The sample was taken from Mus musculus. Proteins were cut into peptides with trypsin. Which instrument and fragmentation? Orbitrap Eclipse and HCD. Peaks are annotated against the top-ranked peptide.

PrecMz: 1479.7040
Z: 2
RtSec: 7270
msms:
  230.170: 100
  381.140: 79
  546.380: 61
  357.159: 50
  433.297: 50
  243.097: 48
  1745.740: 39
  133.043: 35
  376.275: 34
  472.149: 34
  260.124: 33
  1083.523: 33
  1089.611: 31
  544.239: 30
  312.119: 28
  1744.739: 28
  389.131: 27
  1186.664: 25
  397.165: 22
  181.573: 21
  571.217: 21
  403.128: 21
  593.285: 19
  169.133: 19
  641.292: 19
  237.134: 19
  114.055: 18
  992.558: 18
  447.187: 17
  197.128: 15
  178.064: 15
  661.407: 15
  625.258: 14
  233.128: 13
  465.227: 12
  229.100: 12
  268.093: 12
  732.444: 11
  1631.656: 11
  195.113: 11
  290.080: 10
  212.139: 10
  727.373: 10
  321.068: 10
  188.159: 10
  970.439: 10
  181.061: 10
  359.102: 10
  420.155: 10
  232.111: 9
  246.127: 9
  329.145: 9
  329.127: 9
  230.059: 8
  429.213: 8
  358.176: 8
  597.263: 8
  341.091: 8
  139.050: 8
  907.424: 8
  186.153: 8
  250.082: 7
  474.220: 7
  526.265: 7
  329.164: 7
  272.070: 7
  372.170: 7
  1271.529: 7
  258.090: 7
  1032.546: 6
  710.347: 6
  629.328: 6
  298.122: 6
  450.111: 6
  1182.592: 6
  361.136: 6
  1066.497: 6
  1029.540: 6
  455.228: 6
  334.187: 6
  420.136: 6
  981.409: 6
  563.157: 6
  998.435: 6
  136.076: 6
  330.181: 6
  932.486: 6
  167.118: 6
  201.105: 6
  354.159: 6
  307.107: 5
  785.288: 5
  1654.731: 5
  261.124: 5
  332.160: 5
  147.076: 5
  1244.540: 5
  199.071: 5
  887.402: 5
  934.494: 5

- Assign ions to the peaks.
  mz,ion
114.055,b1
133.043,immonium C(cam)
136.076,immonium Y
230.170,cleaved tag
243.097,b2
332.160,int PYA
357.159,int C(cam)VP
358.176,int PPY
376.275,y1
389.131,int PMC(cam)
403.128,b3
420.136,int C(cam)C(cam)V
429.213,int PPYA
433.297,y2
447.187,int PYAD
450.111,int EC(cam)C(cam)
455.228,int PPPY
526.265,int PPPYA
544.239,int PPYAD
546.380,y3
563.157,b4
641.292,int PPPYAD
661.407,y4
732.444,y5
992.558,y7
1089.611,y8
1186.664,y9
1271.529,b10

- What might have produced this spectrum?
  (ac)-AEC(cam)C(cam)VPVC(cam)PRPMC(cam)IPPPYADLGK(tmt)
Confidence in the match: 99%
Other possibilities: n/a

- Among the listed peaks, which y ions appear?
  y1, y2, y3, y4, y5, y7, y8 and y9.